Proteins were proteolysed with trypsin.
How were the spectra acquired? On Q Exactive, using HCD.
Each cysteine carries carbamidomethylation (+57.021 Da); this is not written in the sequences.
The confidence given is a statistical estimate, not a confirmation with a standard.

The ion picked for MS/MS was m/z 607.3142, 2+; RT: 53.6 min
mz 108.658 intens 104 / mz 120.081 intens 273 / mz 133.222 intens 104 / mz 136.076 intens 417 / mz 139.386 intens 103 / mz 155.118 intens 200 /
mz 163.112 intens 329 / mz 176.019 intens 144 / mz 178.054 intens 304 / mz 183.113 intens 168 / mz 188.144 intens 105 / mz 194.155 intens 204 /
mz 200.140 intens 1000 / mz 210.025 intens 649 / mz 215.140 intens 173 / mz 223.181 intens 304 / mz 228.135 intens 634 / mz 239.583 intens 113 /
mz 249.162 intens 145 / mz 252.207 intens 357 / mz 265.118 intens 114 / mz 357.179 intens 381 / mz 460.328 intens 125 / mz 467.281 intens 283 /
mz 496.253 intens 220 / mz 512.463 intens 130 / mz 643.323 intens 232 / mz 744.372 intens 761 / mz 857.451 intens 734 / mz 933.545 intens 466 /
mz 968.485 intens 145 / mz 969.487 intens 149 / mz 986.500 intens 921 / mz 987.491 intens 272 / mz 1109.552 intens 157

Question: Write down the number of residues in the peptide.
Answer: It has 10 residues.

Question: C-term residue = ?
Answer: It is arginine (R).

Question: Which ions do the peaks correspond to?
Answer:
y4: 496.253
y5: 643.323
y6: 744.372
y7: 857.451
y8: 986.500
b2: 228.135
b3: 357.179
y8-H2O: 968.485
a2: 200.140
int(LT): 215.140
imm F: 120.081
y8-H2O iso1: 969.487

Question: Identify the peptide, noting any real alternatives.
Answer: NLELTFSSFR, near certain